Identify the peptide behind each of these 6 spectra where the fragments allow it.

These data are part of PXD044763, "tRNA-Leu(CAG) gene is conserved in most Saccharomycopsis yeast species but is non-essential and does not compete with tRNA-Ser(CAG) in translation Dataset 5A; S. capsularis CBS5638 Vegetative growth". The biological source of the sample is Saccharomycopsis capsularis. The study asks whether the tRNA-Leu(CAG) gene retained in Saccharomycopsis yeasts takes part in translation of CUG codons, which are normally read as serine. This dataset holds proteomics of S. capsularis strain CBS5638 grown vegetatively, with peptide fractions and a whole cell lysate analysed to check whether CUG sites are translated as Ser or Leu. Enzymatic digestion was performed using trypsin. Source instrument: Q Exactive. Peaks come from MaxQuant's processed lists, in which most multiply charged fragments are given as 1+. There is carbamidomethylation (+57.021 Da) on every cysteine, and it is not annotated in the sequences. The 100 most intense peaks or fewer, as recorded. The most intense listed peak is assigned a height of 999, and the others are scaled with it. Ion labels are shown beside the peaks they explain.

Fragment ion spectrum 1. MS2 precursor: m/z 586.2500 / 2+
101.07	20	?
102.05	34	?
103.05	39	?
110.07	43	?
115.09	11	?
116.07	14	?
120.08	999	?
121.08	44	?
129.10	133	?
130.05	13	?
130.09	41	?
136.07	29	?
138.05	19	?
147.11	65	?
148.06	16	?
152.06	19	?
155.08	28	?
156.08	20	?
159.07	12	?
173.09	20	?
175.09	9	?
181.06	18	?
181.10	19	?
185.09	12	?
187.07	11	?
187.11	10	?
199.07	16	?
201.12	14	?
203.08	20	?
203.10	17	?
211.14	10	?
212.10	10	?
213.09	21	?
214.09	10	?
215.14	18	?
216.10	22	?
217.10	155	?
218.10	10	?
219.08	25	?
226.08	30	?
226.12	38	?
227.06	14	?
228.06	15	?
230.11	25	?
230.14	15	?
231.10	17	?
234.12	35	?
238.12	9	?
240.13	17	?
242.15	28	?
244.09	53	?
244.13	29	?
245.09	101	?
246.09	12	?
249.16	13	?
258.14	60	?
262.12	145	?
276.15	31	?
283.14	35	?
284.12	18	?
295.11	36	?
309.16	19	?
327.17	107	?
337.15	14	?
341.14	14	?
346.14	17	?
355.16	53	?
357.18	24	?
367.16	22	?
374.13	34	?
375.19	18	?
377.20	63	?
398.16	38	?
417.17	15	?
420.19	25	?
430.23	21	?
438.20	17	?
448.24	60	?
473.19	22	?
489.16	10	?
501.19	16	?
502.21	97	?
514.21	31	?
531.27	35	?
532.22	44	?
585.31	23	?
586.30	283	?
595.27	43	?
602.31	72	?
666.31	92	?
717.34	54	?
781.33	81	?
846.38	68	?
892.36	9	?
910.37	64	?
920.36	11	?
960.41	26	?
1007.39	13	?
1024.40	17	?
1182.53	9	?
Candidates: no reliable match

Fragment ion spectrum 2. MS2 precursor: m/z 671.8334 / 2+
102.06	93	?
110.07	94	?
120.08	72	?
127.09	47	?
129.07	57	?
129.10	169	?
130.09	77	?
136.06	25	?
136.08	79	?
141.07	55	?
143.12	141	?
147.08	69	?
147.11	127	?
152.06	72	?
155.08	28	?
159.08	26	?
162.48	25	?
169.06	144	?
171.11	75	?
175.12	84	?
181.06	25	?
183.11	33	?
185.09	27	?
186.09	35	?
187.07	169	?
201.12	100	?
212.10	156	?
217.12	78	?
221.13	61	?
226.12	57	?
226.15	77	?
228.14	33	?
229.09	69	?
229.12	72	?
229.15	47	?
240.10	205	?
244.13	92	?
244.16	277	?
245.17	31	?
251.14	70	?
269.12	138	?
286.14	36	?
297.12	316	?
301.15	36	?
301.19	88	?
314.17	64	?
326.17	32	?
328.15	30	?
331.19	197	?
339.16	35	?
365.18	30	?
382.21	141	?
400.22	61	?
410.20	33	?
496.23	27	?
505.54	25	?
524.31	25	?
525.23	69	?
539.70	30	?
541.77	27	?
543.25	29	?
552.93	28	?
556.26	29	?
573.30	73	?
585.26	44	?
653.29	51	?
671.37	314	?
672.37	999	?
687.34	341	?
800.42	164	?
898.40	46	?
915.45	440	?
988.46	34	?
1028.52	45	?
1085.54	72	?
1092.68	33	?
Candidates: unassigned

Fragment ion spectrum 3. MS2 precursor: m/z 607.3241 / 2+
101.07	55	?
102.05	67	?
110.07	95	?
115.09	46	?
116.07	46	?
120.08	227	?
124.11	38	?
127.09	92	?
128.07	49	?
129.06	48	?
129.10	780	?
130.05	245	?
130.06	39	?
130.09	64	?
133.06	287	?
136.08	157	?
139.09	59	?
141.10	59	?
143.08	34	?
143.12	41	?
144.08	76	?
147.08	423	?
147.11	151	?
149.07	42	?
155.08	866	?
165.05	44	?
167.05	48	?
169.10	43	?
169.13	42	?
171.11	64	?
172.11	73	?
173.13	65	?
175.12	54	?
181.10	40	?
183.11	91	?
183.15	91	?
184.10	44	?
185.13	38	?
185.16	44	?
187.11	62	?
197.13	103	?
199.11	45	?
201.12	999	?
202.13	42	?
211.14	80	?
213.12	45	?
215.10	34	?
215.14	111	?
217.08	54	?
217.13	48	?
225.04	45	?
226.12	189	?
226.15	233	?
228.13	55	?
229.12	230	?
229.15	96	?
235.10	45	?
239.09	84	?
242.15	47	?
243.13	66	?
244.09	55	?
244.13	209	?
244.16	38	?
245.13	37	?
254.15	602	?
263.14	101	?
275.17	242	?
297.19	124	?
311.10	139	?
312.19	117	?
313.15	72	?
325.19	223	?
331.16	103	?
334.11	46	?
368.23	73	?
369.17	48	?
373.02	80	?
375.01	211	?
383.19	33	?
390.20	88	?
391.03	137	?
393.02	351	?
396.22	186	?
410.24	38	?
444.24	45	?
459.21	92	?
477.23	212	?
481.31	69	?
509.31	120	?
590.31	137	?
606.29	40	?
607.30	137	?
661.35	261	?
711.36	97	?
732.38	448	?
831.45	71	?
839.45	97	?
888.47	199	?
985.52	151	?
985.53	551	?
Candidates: unidentified

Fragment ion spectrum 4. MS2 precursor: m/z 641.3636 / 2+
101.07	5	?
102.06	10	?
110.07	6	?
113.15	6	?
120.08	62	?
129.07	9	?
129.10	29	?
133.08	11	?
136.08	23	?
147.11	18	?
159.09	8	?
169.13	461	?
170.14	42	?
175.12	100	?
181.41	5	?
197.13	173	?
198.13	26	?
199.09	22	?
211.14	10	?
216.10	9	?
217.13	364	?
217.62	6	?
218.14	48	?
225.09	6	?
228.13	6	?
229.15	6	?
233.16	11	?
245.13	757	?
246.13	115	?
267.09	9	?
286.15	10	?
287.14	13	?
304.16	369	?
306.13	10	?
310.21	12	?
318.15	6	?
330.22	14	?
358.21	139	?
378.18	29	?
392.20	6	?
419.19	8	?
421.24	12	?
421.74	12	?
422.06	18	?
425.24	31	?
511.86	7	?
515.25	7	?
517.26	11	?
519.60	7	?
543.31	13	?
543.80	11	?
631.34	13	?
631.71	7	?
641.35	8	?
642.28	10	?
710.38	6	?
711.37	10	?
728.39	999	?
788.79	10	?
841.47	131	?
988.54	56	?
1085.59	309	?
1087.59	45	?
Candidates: unassigned

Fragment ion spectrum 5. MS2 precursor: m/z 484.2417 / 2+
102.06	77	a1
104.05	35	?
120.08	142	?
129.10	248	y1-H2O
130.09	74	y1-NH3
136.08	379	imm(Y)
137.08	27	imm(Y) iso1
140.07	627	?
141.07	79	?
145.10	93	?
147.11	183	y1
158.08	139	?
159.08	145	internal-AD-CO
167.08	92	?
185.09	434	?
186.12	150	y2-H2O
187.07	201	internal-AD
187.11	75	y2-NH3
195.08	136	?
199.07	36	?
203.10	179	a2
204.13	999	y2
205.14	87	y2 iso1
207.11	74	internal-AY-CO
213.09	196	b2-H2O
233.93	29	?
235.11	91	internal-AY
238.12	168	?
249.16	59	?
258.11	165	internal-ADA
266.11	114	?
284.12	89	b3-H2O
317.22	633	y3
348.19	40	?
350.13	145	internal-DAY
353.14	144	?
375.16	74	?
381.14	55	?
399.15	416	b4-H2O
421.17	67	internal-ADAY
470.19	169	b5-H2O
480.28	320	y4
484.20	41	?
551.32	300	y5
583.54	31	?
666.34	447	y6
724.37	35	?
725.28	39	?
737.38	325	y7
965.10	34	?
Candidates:
  ETADAYLGK | high, 99%
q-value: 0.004 | Residues the ladder does not order: E1-T2

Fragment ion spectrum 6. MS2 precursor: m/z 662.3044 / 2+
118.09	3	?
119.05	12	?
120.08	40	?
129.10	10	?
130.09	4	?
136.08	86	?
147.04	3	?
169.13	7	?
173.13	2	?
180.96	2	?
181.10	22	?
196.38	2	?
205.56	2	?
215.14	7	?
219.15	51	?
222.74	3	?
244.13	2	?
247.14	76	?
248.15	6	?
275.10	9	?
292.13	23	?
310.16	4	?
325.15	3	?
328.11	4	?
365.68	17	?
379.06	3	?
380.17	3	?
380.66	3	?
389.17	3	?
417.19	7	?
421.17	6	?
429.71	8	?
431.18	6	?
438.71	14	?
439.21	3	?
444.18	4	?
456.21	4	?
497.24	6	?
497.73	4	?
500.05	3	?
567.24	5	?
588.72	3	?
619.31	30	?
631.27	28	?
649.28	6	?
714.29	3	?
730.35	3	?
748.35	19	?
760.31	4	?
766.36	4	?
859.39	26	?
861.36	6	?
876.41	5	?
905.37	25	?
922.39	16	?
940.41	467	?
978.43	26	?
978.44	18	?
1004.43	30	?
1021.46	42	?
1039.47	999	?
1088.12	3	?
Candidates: no peptide assigned